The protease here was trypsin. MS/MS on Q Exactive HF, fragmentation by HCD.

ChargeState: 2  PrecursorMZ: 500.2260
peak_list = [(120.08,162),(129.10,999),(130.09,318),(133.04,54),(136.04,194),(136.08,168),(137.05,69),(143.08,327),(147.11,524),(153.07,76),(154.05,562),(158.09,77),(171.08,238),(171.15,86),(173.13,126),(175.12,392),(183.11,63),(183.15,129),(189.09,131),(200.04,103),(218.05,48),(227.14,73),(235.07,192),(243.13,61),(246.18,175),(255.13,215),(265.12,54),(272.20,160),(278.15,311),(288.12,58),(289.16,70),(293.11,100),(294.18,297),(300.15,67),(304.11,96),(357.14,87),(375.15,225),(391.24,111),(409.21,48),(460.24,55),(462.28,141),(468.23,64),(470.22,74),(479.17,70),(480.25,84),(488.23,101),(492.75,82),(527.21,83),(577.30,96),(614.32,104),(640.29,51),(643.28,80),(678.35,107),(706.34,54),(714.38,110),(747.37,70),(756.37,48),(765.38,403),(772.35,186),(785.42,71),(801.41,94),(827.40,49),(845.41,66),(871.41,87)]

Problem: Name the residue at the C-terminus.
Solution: K = lysine.

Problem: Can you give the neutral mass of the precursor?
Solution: Computed: 998.437 Da. Method: (m/z − 1.00728) × 2.

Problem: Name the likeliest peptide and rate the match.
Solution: {"SM[Oxidation]STDALMK": "99%"}

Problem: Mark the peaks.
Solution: 129.10 (y1-H2O); 130.09 (y1-NH3); 147.11 (y1); 171.08 (b2-CH4SO); 235.07 (b2); 278.15 (y2); 288.12 (TDA internal); 300.15 (DAL internal); 304.11 (STD internal); 375.15 (STDA internal); 391.24 (y3); 462.28 (y4); 468.23 (parent-CH4SO^2); 577.30 (y5); 678.35 (y6); 747.37 (y7-H2O); 765.38 (y7)

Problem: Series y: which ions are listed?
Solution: y1, y2, y3, y4, y5, y6 and y7.

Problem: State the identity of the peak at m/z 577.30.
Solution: Ion: y5. m/z: 577.30. Corresponds to the last 5 residues (DALMK), charge 1+.

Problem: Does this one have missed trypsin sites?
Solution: The peptide contains none.

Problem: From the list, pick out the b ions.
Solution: b2.